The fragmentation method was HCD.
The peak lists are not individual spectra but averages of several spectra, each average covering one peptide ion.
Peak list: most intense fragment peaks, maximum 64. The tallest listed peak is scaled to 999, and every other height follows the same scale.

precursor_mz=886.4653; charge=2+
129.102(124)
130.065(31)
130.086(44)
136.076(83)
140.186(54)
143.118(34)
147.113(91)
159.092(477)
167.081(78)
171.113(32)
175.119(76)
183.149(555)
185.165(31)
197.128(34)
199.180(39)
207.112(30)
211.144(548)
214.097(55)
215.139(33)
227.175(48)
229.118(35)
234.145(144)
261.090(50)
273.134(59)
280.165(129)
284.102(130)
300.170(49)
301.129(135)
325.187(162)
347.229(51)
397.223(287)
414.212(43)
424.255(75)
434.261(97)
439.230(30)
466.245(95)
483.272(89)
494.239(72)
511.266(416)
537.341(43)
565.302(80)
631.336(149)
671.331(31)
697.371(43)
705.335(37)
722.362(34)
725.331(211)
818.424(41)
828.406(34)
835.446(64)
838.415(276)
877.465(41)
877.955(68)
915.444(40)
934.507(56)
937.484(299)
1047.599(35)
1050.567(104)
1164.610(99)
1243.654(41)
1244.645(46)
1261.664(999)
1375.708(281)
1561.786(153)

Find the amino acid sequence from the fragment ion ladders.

With a charge of 2+, the precursor at m/z 886.4653 amounts to 1770.916 Da as a neutral molecule.

y series, C-terminal end first, starting from the mass of water plus a proton (19.018):
y1 147.113: +128.095 = K
y2 234.145: +87.032 = S
y3 347.229: +113.084 = L/I
y4 434.261: +87.032 = S
y5 565.302: +131.041 = M
y(n) 725.331: +160.029 = a gap consistent with C + G
y(n) 838.415: +113.084 = L/I
y(n) 937.484: +99.069 = V
y(n) 1050.567: +113.083 = L/I
y(n) 1164.610: +114.043 = N
y(n) 1261.664: +97.054 = P
y(n) 1375.708: +114.044 = N
y(n) 1561.786: +186.078 = W
Subtracting the last y ion from MH+: 210.14 = a gap consistent with L/I + P

From a start of one proton (1.007), the b ions read from the N-terminal end:
b2 211.144: +210.137 = a gap consistent with L/I + P
b3 397.223: +186.079 = W
b4 511.266: +114.043 = N
b6 722.362: +211.096 = a gap consistent with N + P
b7 835.446: +113.084 = L/I
b8 934.507: +99.061 = V
b9 1047.599: +113.092 = L/I

Partial sequence: <210.137>WNPNLVL<160.029>MSLSK. Mass does not tell L from I, so L stands for either.

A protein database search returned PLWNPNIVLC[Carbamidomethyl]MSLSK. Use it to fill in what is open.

Gap 210.137 -> PL (210.137)
Gap 160.029 -> C[Carbamidomethyl] (160.031)
Total: 1770.916 Da calculated, 1770.916 Da from the precursor.

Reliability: confident
Interpreted peaks: 1261.664 y11, 183.149 a2, 211.144 b2, 159.092 Imm-W, 511.266 b4, 937.484 y8, 397.223 b3, 1375.708 y12, 838.415 y7, 725.331 y6, 325.187 int(PNI), 1561.786 y13, 631.336 y11++, 234.145 y2, 301.129 int(WN), 129.102 y1-H2O, 1050.567 y9, 1164.610 y10, 434.261 y4, 147.113 y1, 483.272 a4, 565.302 y5, 424.255 int(PNIV), 494.239 b4-NH3, 877.955 p-NH3++, 835.446 b7, 273.134 int(WN-CO), 934.507 b8, 347.229 y3, 300.170 int(LW), 1244.645 y11-NH3, 130.086 y1-NH3, 537.341 int(PNIVL), 697.371 int(PNIVLC[Carbamidomethyl]), 414.212 int(LWN), 818.424 b7-NH3, 877.465 p-H2O++, 1243.654 y11-H2O, 705.335 b6-NH3, 1047.599 b9, 722.362 b6, 439.230 int(NPNI)